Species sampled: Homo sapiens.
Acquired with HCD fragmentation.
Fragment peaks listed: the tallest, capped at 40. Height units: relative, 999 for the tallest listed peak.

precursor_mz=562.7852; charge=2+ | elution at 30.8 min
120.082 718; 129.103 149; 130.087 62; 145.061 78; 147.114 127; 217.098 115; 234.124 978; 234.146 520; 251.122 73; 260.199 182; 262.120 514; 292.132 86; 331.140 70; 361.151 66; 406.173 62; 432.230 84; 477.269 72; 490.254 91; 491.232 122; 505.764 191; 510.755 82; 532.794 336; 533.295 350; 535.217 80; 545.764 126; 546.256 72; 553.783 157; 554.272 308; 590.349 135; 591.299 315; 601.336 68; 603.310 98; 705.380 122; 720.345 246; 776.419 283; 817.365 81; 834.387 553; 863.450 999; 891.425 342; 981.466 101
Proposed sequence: NFSADIKDSK - confident
Theoretical neutral mass: 1123.5510 Da
Precursor error: +4.3 ppm
Explained intensity: 64%
Bonds covered: 8 of 9
Neutral mass: 1123.556 Da
Order not fixed by the main ion series: K7-D8
Explained peaks: immonium F = 120.082, y1-18 = 129.103, y1-17 = 130.087, y1 = 147.114, a2 = 234.124, y2 = 234.146, b2 = 262.120, b3-18 = 331.140, y8(2+) = 432.230, y4 = 477.269, y9(2+) = 505.764, b5 = 535.217, p-18(2+) = 553.783, p-17(2+) = 554.272, y5 = 590.349, y6 = 705.380, y7 = 776.419, y8 = 863.450, b8 = 891.425